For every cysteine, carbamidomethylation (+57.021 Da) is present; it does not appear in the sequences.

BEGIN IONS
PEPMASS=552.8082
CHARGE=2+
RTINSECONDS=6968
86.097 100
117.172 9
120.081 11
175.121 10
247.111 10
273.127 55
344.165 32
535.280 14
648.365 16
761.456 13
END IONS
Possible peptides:
1. [+42.0106]-MLGILTTTGR | 90%
Mods: acetylation on the N-terminus
Theoretical neutral mass: 1103.6009 Da
Precursor error: +0.9 ppm
Intensity explained: 69%
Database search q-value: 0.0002
Precursor neutral mass: 1103.602 Da
Residues whose order the peaks leave open: M1-G3, T6-G9
Assigned peaks:
86.097	immonium L/I
175.121	y1
344.165	b3
535.280	y5
648.365	y6
761.456	y7

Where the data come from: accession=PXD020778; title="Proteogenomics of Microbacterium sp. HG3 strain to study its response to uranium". Sample origin: Microbacterium sp. Conditions of this sample: strain: HG3. Digestion was done with trypsin. Mass spectrometer used: Q Exactive HF.